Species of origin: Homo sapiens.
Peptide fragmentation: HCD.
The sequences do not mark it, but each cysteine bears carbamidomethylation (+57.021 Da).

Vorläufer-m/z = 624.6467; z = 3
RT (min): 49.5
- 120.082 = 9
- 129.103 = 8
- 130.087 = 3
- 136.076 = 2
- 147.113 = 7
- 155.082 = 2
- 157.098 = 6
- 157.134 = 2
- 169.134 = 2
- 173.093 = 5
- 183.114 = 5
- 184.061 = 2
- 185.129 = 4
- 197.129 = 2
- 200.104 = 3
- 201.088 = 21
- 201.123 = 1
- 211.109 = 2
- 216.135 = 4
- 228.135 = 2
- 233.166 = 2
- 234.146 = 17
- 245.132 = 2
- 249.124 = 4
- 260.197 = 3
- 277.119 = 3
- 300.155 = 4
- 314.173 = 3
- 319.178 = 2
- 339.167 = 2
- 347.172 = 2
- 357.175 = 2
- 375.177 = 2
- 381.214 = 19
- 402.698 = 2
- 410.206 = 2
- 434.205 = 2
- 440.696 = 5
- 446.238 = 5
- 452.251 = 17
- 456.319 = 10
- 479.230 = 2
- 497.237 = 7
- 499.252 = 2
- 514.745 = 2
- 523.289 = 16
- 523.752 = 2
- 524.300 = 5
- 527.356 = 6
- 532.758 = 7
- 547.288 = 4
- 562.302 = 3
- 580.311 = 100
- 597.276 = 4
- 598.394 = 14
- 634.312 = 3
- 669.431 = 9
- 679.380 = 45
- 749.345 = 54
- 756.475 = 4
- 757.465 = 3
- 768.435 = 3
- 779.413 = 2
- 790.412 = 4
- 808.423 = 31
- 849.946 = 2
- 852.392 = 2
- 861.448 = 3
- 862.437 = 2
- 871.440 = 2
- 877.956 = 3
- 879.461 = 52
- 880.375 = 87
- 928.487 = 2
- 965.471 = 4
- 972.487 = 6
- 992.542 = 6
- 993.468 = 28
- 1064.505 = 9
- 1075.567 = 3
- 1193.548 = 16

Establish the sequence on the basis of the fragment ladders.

The precursor's neutral mass is 1870.918 Da, given m/z 624.6467 and charge 3+.

y-ion series, C-terminus onward, starting at 19.018 (water plus a proton):
y1 147.113: +128.095 = K
y2 234.146: +87.033 = S
y3 381.214: +147.068 = F
y4 452.251: +71.037 = A
y5 523.289: +71.038 = A
y6 580.311: +57.022 = G
y7 679.380: +99.069 = V
y8 808.423: +129.043 = E
y9 879.461: +71.038 = A
y10 992.542: +113.081 = L/I
Step from the last y ion to MH+: 879.38 = an unread stretch

Reading from the N-terminal end, the b series starts at a proton (1.007):
b 446.238: +445.231 = an unread stretch
b 547.288: +101.050 = T
b 634.312: +87.024 = S
b 749.345: +115.033 = D
b 993.468: +244.123 = perhaps F + P, or L/I + M (order unknown)
b 1064.505: +71.037 = A
b 1193.548: +129.043 = E

Between the cleavages of b 749.345 and y 992.542, by the precursor mass: 131.05 = M

These steps get as far as <445.231>TSDMLAEVGAAFSK, leaving the gaps open. Read L as L or I.

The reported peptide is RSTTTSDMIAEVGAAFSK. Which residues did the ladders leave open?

445.231: RSTT, 445.228 by calculation
The peptide's calculated mass is 1870.909 Da.

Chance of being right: 99%
Peak identities: 120.082 = imm F, 129.103 = y(1)-H2O, 130.087 = y(1)-NH3, 147.113 = y(1), 157.098 = VG internal, 157.134 = IA-CO internal, 173.093 = AE-CO internal, 185.129 = IA internal, 200.104 = GAA internal, 201.088 = AE internal, 216.135 = y(2)-H2O, 228.135 = VGA internal, 234.146 = y(2), 245.132 = MI internal, 300.155 = AEV internal, 314.173 = IAE internal, 347.172 = GAAF internal, 375.177 = b(7)²⁺, 381.214 = y(3), 440.696 = b(8)²⁺, 446.238 = b(4), 452.251 = y(4), 497.237 = b(9)²⁺, 523.289 = y(5), 523.752 = b(10)-H2O²⁺, 532.758 = b(10)²⁺, 547.288 = b(5), 562.302 = y(11)²⁺, 580.311 = y(6), 597.276 = b(11)²⁺, 634.312 = b(6), 679.380 = y(7), 749.345 = b(7), 790.412 = y(8)-H2O, 808.423 = y(8), 861.448 = y(9)-H2O, 862.437 = y(9)-NH3, 879.461 = y(9), 965.471 = a(9), 992.542 = y(10), 993.468 = b(9), 1064.505 = b(10), 1193.548 = b(11)